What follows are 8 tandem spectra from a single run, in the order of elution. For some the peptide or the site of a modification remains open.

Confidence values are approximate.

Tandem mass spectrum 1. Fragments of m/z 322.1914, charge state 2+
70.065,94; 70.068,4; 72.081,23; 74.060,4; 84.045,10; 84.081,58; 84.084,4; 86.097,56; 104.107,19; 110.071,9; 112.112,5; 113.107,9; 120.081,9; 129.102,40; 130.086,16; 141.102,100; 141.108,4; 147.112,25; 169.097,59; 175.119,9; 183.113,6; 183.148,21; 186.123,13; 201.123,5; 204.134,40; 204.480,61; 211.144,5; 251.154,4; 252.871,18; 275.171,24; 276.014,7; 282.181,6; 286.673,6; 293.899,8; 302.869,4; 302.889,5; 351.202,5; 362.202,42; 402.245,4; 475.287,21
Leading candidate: (+26)-AALSAGK
Assignment confidence: fairly high
Intensity explained: 71%
Explained peaks:
mz,ion
141.10,a2
70.07,a1
169.10,b2
84.08,K-17 immonium
86.10,L/I immonium
362.20,y4
204.13,y2
129.10,y1-18
147.11,y1
275.17,y3
475.29,y5
130.09,y1-17
186.12,y2-18
183.11,int LS-18
282.18,b3
351.20,b4-18
201.12,int LS

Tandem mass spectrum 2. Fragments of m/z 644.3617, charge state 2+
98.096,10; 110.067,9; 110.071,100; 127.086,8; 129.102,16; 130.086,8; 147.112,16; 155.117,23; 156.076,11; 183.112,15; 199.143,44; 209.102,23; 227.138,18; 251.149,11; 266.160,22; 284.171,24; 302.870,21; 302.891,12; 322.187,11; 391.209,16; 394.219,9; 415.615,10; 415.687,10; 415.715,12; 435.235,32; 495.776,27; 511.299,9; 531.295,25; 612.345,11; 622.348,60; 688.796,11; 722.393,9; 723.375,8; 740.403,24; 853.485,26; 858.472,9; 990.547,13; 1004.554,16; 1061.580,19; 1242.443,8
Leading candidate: (+26)-TVAHIQTVQHK
Assignment confidence: fairly high
Intensity explained: 68%
Source protein: Long-chain specific acyl-CoA dehydrogenase, mitochondrial (Acadl, P51174)
Taxon: Mus musculus
Explained peaks:
mz,ion
110.07,H immonium
199.14,a2
435.24,b4
495.78,y8^2
853.49,y7
531.30,y9^2
284.17,y2
740.40,y6
209.10,int AH
266.16,y2-18
1061.58,y9
227.14,b2
129.10,y1-18
1004.55,b9
147.11,y1
990.55,y8
612.35,y5
251.15,int HI
322.19,int AHI
394.22,y3-18
722.39,y6-18
511.30,y4
130.09,y1-17
723.38,y6-17

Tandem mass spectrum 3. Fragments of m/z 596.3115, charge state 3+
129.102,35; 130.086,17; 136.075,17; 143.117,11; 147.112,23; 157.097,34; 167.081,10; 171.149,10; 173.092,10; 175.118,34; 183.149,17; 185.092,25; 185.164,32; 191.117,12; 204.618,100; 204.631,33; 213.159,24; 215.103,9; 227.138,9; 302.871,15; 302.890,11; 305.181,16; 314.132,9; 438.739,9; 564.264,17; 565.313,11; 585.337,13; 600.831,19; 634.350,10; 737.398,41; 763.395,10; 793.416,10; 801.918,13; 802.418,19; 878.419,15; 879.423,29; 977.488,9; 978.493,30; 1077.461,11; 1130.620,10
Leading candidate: (ac)-AAESSVAPSREELLGTK
Assignment confidence: very low
Explained peaks:
mz,ion
737.40,y14^2
129.10,y1-18
157.10,a2
185.09,b2
147.11,y1
600.83,y11^2
802.42,y15^2 13C
130.09,y1-17
564.26,b11^2
305.18,y3
801.92,y15^2
565.31,y10^2
167.08,b2-18
314.13,b3

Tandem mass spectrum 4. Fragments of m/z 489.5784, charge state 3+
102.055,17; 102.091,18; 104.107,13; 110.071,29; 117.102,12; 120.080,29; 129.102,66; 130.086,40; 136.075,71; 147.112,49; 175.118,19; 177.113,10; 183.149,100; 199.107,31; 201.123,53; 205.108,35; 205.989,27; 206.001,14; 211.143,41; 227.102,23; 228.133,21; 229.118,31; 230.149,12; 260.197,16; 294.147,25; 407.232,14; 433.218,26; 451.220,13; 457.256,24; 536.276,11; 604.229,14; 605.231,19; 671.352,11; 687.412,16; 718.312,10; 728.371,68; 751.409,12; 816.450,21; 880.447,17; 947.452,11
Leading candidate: VQ(deam)PIYGGTNEIM(ox)K
Assignment confidence: low
Next best: VQPIYGGTN(deam)EIM(ox)K - very low
Explained peaks for the first candidate:
mz,ion
136.08,Y immonium
129.10,y1-18
201.12,a2
147.11,y1
130.09,y1-17
229.12,b2
294.15,y2
102.06,E immonium
407.23,y3
230.15,y2-64
536.28,y4

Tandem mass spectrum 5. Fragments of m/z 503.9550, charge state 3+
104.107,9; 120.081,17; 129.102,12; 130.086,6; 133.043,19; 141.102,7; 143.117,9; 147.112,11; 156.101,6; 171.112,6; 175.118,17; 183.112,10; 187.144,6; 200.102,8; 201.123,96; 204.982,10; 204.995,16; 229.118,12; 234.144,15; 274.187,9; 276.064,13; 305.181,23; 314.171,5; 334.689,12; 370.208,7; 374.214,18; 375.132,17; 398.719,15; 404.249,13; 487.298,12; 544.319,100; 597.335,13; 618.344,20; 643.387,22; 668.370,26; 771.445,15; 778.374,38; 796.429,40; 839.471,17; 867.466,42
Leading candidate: (ac)-TRPTVAAGAVGLAQR
Assignment confidence: low
Explained peaks:
mz,ion
544.32,y5
201.12,int TV
867.47,b9
796.43,b8
668.37,b6
643.39,y6
374.21,y3
839.47,a9
175.12,y1
398.72,b8^2
771.45,y8
597.34,b5
487.30,y4
334.69,b6^2
183.11,int TV-18
143.12,int VA-28
200.10,int AQ
370.21,b7^2
171.11,int VA

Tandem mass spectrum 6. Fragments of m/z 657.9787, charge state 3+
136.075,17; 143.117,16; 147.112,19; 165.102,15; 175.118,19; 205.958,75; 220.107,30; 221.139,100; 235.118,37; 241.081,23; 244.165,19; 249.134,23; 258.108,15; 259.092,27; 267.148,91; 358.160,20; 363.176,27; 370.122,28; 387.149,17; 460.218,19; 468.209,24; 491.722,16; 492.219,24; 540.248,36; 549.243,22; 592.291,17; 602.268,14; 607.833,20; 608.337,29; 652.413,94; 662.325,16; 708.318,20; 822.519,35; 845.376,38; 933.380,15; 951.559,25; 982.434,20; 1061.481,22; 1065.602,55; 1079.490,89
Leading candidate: FFQEEVIPHHTEW(ox)EK
Assignment confidence: very low
Explained peaks:
mz,ion
267.15,a2
1079.49,y8
845.38,y6
540.25,y8^2
1061.48,y8-18
708.32,y5
982.43,y7
358.16,int EEV
460.22,y3-18
147.11,y1
387.15,int QEE
491.72,y7^2
602.27,int PHHTE

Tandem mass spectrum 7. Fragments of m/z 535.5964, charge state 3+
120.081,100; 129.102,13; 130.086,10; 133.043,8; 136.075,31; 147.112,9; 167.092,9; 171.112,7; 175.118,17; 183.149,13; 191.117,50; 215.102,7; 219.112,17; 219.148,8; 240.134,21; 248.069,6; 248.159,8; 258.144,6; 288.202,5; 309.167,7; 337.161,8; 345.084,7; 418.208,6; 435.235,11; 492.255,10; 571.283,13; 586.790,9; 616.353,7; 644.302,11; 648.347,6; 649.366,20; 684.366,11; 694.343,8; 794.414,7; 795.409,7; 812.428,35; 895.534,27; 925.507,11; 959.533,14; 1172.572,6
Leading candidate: AFVDSC(cam)LQLH(cam)ETK
Assignment confidence: medium
Next best: AFVDSC(cam)LQLHE(cam)TK - very low
Explained peaks for the first candidate:
mz,ion
120.08,F immonium
191.12,a2
812.43,y6
219.11,b2
129.10,y1-18
571.28,y4
644.30,y10^2
684.37,y5
925.51,y7
130.09,y1-17
147.11,y1
586.79,y9^2
248.16,y2
133.04,C(cam) immonium
215.10,int VD
794.41,y6-18
248.07,int SC(cam)
1172.57,y9

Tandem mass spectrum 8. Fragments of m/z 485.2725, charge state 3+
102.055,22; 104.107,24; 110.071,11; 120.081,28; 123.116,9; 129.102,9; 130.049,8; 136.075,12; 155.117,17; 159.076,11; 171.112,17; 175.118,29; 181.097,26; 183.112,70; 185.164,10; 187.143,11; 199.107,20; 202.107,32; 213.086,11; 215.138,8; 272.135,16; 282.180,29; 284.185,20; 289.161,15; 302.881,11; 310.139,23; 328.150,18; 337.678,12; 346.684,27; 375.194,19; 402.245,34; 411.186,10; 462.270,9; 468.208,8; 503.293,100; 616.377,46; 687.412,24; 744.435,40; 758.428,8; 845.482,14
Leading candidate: (+26)-VGVPTETGALTLNR
Assignment confidence: fairly high
Intensity explained: 69%
Source protein: 3-ketoacyl-CoA thiolase, mitochondrial (Acaa2, Q8BWT1)
Taxon: Mus musculus
Explained peaks:
mz,ion
503.29,y4
183.11,b2
616.38,y5
744.44,y7
402.25,y3
282.18,b3
175.12,y1
181.10,int PT-18
687.41,y6
310.14,int PTE-18
102.06,E immonium
199.11,int PT
328.15,int PTE
155.12,a2
171.11,int PT-28
272.14,y2-17
289.16,y2
845.48,y8
187.14,int LT-28
159.08,int TG
462.27,b5-18
215.14,int LT

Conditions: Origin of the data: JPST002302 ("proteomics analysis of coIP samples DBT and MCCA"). The sample material stems from Mus musculus. The digesting enzyme was trypsin. Which instrument and fragmentation? Q Exactive and HCD.